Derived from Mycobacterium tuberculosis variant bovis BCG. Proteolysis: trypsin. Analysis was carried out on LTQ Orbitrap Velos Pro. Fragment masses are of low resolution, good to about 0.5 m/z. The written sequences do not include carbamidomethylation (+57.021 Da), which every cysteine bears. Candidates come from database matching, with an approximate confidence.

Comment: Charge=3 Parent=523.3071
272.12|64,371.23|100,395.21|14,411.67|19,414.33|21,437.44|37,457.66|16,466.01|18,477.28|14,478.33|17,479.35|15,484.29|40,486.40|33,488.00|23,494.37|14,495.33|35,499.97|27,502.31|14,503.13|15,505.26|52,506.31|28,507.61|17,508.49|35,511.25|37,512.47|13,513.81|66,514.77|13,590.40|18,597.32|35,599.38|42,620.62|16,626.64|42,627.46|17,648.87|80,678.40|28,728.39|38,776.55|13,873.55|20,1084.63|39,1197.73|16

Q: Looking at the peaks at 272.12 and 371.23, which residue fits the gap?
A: For a gap of 99.11, the match is valine (V), with residue mass 99.07.

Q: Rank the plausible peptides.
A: VLTVLAGSVDELVPR 0.99

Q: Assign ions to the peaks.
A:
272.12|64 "y2",371.23|100 "y3",395.21|14 "b4-H2O",411.67|19 "b9-H2O²⁺",414.33|21 "y7²⁺",437.44|37 "none",457.66|16 "y8²⁺",466.01|18 "none",477.28|14 "y9-H2O²⁺",478.33|17 "b10²⁺",479.35|15 "none",484.29|40 "y4",486.40|33 "y9²⁺",488.00|23 "none",494.37|14 "none",495.33|35 "none",499.97|27 "none",502.31|14 "none",503.13|15 "none",505.26|52 "none",506.31|28 "none",507.61|17 "none",508.49|35 "none",511.25|37 "none",512.47|13 "none",513.81|66 "none",514.77|13 "none",590.40|18 "b12-H2O²⁺",597.32|35 "b6",599.38|42 "b12²⁺",620.62|16 "none",626.64|42 "none",627.46|17 "none",648.87|80 "b13²⁺",678.40|28 "y13²⁺",728.39|38 "y6",776.55|13 "none",873.55|20 "none",1084.63|39 "b11",1197.73|16 "b12"